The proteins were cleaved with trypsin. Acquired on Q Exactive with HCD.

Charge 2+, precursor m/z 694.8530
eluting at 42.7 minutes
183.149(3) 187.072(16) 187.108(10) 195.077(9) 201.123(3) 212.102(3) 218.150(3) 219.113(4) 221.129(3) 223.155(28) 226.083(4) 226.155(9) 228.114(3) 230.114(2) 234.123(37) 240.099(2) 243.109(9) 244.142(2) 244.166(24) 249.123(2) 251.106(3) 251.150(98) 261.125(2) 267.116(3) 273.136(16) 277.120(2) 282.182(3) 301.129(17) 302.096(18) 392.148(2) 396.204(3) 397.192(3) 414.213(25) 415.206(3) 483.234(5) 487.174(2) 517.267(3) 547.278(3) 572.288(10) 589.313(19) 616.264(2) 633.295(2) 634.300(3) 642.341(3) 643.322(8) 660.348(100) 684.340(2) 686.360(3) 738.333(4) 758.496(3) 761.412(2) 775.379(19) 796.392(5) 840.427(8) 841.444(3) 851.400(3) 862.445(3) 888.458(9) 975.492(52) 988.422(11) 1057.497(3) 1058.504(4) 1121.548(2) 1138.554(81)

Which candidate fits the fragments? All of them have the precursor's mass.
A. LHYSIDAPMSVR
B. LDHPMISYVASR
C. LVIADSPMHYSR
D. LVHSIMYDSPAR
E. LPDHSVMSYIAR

LHYSIDAPMSVR, candidate A. How many b and y ions does each candidate match? 8 for A, 0 for B, 0 for C, 1 for D and 1 for E.

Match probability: 99%
Fragment annotation:
  187.072 int DA
  187.108 int SV
  201.123 int SI
  223.155 a(2)
  251.150 b(2)
  273.136 int HY-CO
  301.129 int HY
  396.204 b(3)-H2O
  414.213 b(3)
  483.234 b(4)-H2O
  572.288 y(5)-NH3
  589.313 y(5)
  642.341 y(6)-H2O
  643.322 y(6)-NH3
  660.348 y(6)
  775.379 y(7)
  888.458 y(8)
  975.492 y(9)
  1138.554 y(10)